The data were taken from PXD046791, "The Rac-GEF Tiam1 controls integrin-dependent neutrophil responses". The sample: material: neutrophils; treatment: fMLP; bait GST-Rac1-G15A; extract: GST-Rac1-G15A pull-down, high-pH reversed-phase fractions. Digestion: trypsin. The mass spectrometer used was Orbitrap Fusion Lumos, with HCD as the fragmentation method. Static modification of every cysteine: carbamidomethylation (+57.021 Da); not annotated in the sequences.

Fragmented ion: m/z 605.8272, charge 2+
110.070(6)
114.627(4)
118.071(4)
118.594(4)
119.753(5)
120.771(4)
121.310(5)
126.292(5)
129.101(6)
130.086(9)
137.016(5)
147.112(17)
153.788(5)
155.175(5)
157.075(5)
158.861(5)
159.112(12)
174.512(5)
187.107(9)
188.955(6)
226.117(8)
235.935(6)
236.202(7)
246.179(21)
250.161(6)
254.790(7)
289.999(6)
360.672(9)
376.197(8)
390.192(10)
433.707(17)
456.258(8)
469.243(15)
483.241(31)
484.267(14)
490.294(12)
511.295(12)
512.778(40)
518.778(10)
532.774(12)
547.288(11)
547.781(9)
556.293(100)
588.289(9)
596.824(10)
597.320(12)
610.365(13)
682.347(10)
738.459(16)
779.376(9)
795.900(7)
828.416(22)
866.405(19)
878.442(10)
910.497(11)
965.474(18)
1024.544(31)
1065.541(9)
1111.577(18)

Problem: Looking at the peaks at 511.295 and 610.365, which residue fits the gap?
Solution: The gap amounts to 99.070; the matching residue is valine (V) at residue mass 99.068.

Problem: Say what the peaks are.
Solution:
ion	m/z
imm(H)	110.070
y1-H2O	129.101
y1-NH3	130.086
y1	147.112
a2	159.112
b2	187.107
b3-H2O	226.117
y2	246.179
b10^2+	483.241
y9^2+	484.267
y4	511.295
y10^2+	512.778
b11^2+	532.774
y11-H2O^2+	547.288
y11-NH3^2+	547.781
y11^2+	556.293
prec-H2O^2+	596.824
prec-H2O^2+ isotope	597.320
y5	610.365
b8-H2O	682.347
y6	738.459
b9	828.416
y8	910.497
b10	965.474
y10	1024.544
y11	1111.577

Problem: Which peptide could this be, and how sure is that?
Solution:
1. VSGGGDKVQHVK: confident, 99%

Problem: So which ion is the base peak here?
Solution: m/z 556.293 is labelled y11^2+, which refers to the last 11 residues (SGGGDKVQHVK), charge 2+.

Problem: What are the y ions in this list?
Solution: y1, y2, y4, y5, y6, y8, y9, y10 and y11.

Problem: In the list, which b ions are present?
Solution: b2, b9, b10 and b11.

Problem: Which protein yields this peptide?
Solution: Unconventional myosin-If (Myo1f, P70248), residues 130 to 141.